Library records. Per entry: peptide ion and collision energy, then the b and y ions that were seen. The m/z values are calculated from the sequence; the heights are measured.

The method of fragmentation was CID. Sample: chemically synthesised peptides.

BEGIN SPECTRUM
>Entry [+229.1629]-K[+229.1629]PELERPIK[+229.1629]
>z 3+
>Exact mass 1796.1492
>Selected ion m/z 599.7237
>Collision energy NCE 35
# m/z, Relative, label
188.642, 1, y1^2
294.218, 7, b1^2
371.760, 22, y4^2
376.276, 22, y1
407.265, 14, b3^2
436.282, 2, y5^2
463.807, 5, b4^2
489.360, 5, y2
492.824, 72, y6^2
528.329, 11, b5^2
557.345, 2, y7^2
586.413, 100, y3
587.428, 63, b1
605.871, 15, y8^2
654.906, 1, b7^2
684.481, 2, b2
711.448, 12, b8^2
742.514, 6, y4
813.523, 53, b3
926.608, 2, b4
984.640, 2, y6
1055.650, 15, b5
1210.736, 10, y8
1211.751, 9, b6
END SPECTRUM

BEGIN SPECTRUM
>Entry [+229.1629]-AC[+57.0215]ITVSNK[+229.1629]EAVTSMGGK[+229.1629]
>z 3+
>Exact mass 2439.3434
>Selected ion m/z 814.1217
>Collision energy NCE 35
# m/z, Relative, label
301.207, 20, b1
376.276, 44, y1
433.297, 17, y2
461.238, 17, b2
490.319, 34, y3
554.797, 5, y9^2
574.322, 17, b3
621.359, 24, y4
666.889, 37, b8^2
675.370, 29, b4
708.391, 39, y5
731.410, 100, b9^2
733.426, 17, y10^2
766.929, 51, b10^2
774.438, 32, b5
790.448, 39, y11^2
809.439, 27, y6
816.463, 2, b11^2
833.964, 29, y12^2
861.470, 10, b6
866.987, 29, b12^2
883.498, 15, y13^2
908.507, 22, y7
910.503, 24, b13^2
934.022, 24, y14^2
975.513, 7, b7
976.023, 22, b14^2
979.544, 27, y8
990.564, 17, y15^2
1004.534, 17, b15^2
1033.045, 7, b16^2
1070.579, 29, y16^2
1108.587, 15, y9
1465.845, 2, y10
END SPECTRUM

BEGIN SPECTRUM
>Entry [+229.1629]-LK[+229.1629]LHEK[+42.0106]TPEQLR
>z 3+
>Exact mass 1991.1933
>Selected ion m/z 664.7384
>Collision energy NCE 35
# m/z, Relative, label
273.156, 2, y4^2
288.203, 4, y2
321.682, 2, y5^2
343.254, 14, b1
350.760, 22, b2^2
372.206, 1, y6^2
407.302, 36, b3^2
416.262, 31, y3
457.259, 2, y7^2
475.831, 100, b4^2
521.780, 4, y8^2
540.352, 85, b5^2
545.304, 6, y4
590.309, 22, y9^2
625.405, 71, b6^2
642.357, 74, y5
646.852, 20, y10^2
675.929, 31, b7^2
700.512, 18, b2
724.456, 5, b8^2
743.405, 36, y6
788.977, 62, b9^2
813.596, 15, b3
825.480, 32, y11^2
853.006, 52, b10^2
909.548, 58, b11^2
913.510, 50, y7
950.655, 14, b4
1042.553, 41, y8
1079.698, 4, b5
1179.612, 14, y9
1249.803, 2, b6
1292.696, 6, y10
1350.851, 3, b7
END SPECTRUM

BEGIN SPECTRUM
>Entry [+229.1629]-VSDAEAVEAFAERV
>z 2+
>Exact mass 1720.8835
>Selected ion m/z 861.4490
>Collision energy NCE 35
# m/z, Relative, label
274.187, 5, y2
329.239, 16, b1
403.230, 2, y3
416.271, 10, b2
474.267, 4, y4
531.298, 100, b3
602.335, 11, b4
621.336, 6, y5
692.373, 50, y6
731.377, 40, b5
802.414, 59, b6
821.415, 15, y7
901.483, 27, b7
920.484, 11, y8
991.521, 31, y9
1030.525, 43, b8
1101.562, 18, b9
1120.563, 10, y10
1191.600, 90, y11
1248.631, 9, b10
1306.627, 7, y12
1319.668, 6, b11
1393.659, 33, y13
1448.711, 8, b12
END SPECTRUM

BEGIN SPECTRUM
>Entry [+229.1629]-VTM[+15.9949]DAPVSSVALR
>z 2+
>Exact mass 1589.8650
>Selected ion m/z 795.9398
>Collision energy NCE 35
# m/z, Relative, label
329.239, 11, b1
692.349, 56, b4
763.386, 33, b5
828.494, 22, y8
899.531, 100, y9
1262.641, 11, y12
END SPECTRUM

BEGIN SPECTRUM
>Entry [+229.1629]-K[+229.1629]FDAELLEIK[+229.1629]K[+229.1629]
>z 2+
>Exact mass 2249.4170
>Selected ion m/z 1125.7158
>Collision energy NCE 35
# m/z, Relative, label
376.276, 11, y1
544.876, 4, y5^2
587.428, 26, b1
601.418, 2, y6^2
701.458, 18, y8^2
702.911, 1, b8^2
733.534, 30, y2
734.497, 13, b2
758.971, 3, y9^2
832.505, 2, y10^2
846.618, 29, y3
849.523, 100, b3
920.561, 8, b4
938.082, 24, b10^2
975.660, 23, y4
1049.603, 37, b5
1088.744, 19, y5
1162.687, 11, b6
1201.828, 24, y6
1275.771, 12, b7
1330.871, 5, y7
1401.908, 80, y8
1404.814, 31, b8
1516.935, 13, y9
1517.898, 23, b9
1664.004, 21, y10
1875.156, 9, b10
END SPECTRUM

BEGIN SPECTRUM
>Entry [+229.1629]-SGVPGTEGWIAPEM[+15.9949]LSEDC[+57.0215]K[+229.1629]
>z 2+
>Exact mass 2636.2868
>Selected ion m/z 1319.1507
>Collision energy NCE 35
# m/z, Relative, label
374.224, 6, b2
376.276, 1, y1
473.292, 46, b3
536.306, 54, y2
627.366, 4, b5
651.333, 14, y3
728.414, 8, b6
780.376, 6, y4
857.457, 32, b7
867.408, 18, y5
914.478, 14, b8
980.492, 12, y6
1083.008, 18, y17^2
1100.557, 54, b9
1127.527, 10, y7
1132.542, 1, y18^2
1213.641, 96, b10
1256.570, 7, y8
1284.679, 100, b11
1353.623, 71, y9
1424.660, 57, y10
1510.774, 11, b13
1537.744, 21, y11
1657.809, 2, b14
1723.823, 5, y12
1770.893, 4, b15
1780.845, 17, y13
1909.887, 2, y14
1986.968, 4, b17
END SPECTRUM

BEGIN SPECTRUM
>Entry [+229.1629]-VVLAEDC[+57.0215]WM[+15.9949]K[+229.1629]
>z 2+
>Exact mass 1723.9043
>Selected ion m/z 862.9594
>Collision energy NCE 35
# m/z, Relative, label
329.239, 71, b1
376.276, 53, y1
428.307, 100, b2
523.311, 10, y2
541.391, 89, b3
592.768, 5, y7^2
612.428, 79, b4
698.844, 8, y9^2
709.390, 11, y3
741.471, 81, b5
856.498, 48, b6
869.421, 24, y4
984.448, 37, y5
1016.528, 15, b7
1113.491, 50, y6
1184.528, 60, y7
1202.608, 21, b8
1297.612, 37, y8
1349.643, 23, b9
1396.680, 58, y9
END SPECTRUM

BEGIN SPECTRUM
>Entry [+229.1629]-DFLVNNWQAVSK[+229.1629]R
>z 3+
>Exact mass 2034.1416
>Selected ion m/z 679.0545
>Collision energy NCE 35
# m/z, Relative, label
310.208, 2, y3^2
345.197, 24, b1
359.742, 2, y4^2
395.261, 5, y5^2
459.290, 5, y6^2
492.266, 19, b2
532.377, 3, y2
552.330, 13, y7^2
605.350, 44, b3
609.351, 11, y8^2
619.409, 16, y3
666.373, 18, y9^2
704.418, 37, b4
715.907, 31, y10^2
718.477, 11, y4
772.449, 42, y11^2
789.514, 26, y5
818.461, 21, b5
845.983, 100, y12^2
917.573, 19, y6
931.022, 58, b12^2
932.504, 73, b6
1103.652, 5, y7
1118.583, 10, b7
1217.695, 2, y8
1246.642, 3, b8
1317.679, 3, b9
1331.738, 5, y9
1416.747, 3, b10
END SPECTRUM

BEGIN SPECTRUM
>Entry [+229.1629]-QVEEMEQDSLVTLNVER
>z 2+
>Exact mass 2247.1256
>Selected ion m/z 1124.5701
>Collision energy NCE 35
# m/z, Relative, label
358.229, 11, b1
457.297, 11, b2
517.273, 21, y4
586.340, 21, b3
630.357, 5, y5
715.382, 32, b4
731.405, 100, y6
767.383, 5, y13^2
830.473, 63, y7
831.904, 21, y14^2
846.423, 32, b5
896.425, 21, y15^2
943.557, 26, y8
945.959, 16, y16^2
975.465, 42, b6
1030.589, 84, y9
1103.524, 53, b7
1145.616, 5, y10
1218.551, 58, b8
1273.675, 26, y11
1305.583, 16, b9
1402.717, 11, y12
1418.667, 16, b10
1517.735, 32, b11
1533.758, 21, y13
1618.783, 11, b12
1662.800, 16, y14
1791.843, 11, y15
1845.910, 5, b14
1890.911, 11, y16
END SPECTRUM